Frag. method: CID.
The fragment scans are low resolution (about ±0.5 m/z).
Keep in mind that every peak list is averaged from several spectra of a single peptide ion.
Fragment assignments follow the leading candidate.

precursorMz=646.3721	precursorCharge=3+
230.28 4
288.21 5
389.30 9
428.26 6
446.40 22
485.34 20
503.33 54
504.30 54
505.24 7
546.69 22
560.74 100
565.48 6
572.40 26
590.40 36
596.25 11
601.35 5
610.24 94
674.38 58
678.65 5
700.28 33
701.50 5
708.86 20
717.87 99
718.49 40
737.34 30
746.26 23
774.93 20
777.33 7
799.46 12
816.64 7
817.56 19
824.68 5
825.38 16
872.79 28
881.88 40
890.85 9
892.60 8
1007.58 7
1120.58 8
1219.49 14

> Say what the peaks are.
288.21 -> y(2), 389.30 -> y(3), 446.40 -> y(4), 503.33 -> y(5), 590.40 -> y(6), 718.49 -> y(7), 817.56 -> y(8), 565.48 -> b(3), 892.60 -> b(6), 1007.58 -> b(7), 1120.58 -> b(8), 560.74 -> b(8)²⁺, 610.24 -> b(9)²⁺, 674.38 -> b(10)²⁺, 717.87 -> b(11)²⁺, 746.26 -> b(12)²⁺, 774.93 -> b(13)²⁺, 825.38 -> b(14)²⁺, 881.88 -> b(15)²⁺, 428.26 -> y(4)-H2O, 485.34 -> y(5)-H2O, 799.46 -> y(8)-H2O, 601.35 -> b(9)-H2O²⁺, 816.64 -> b(14)-H2O²⁺

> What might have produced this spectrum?
  (tmt)-HVVIVDDLVQSGGTLR - 99%

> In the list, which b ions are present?
b3, b6, b7, b8, b9, b10, b11, b12, b13, b14 and b15.

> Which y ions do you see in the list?
y2, y3, y4, y5, y6, y7 and y8.